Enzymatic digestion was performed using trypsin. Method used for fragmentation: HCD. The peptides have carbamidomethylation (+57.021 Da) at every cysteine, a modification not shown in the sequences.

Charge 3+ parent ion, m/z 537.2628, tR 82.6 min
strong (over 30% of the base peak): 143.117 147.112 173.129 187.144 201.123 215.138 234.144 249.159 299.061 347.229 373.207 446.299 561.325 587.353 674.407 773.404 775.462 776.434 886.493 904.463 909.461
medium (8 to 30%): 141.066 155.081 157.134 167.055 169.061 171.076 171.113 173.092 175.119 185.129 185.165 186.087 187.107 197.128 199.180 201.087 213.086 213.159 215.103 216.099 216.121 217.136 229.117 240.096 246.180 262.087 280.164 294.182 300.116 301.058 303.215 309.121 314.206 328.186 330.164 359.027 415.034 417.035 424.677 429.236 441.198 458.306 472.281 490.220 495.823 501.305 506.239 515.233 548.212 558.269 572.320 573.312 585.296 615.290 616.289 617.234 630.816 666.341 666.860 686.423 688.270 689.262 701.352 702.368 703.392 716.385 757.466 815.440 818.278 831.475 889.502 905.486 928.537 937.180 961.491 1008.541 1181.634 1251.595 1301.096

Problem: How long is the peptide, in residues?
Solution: 15 residues long.

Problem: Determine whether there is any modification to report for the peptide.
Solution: Yes. On the peptide: oxidation on M3.

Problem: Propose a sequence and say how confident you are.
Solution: GQM[Oxidation]NTSAETIDVLSK - 99%

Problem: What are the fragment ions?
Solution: 147.112: y1, 169.061: b2-NH3, 186.087: b2, 215.138: y4-NH3++, 234.144: y2, 328.186: internal-IDV, 330.164: internal-TID, 347.229: y3, 429.236: internal-TIDV, 446.299: y4, 548.212: b5, 561.325: y5, 573.312: y11-H2O++, 617.234: b6-H2O, 630.816: y12-NH3++, 674.407: y6, 688.270: b7-H2O, 689.262: b7-NH3, 775.462: y7, 886.493: y8-H2O

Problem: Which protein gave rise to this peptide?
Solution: Transcription factor CBF/NF-Y/archaeal histone domain-containing protein (AZI85_12385, A0A150WCZ0, Bdellovibrio bacteriovorus), residues 19 to 33; it is shared, with other genes numbering 1.

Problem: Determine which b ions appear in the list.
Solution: b2 and b5.